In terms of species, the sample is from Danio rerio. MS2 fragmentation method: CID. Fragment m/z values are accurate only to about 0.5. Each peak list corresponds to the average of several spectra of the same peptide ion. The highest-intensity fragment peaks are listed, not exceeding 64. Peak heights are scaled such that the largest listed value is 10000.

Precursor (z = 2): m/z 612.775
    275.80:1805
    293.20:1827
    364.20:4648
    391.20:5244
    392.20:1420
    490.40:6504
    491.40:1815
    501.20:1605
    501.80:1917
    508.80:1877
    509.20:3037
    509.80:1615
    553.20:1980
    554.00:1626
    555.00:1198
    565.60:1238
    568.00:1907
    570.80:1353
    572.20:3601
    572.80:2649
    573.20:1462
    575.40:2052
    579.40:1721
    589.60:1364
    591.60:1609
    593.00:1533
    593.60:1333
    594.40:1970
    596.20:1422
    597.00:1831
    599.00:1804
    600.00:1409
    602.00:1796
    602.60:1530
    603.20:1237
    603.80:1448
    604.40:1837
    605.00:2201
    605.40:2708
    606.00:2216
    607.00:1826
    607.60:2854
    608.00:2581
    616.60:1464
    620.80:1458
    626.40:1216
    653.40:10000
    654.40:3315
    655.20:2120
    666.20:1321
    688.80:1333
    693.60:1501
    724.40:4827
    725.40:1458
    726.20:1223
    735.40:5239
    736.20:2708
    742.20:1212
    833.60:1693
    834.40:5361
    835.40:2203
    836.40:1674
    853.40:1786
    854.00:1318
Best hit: E[-18.0106]PYEAYVDEK (99%)
Mods: cyclisation to pyroglutamate on E1 | Bond coverage: 6 of 9
Peak annotations: 391.20: y(3), 392.20: y(3) M+1, 490.40: y(4), 491.40: y(4) M+1, 501.20: b(4), 509.20: y(8)^2+, 572.20: b(5), 653.40: y(5), 654.40: y(5) M+1, 724.40: y(6), 725.40: y(6) M+1, 735.40: b(6), 834.40: b(7), 853.40: y(7)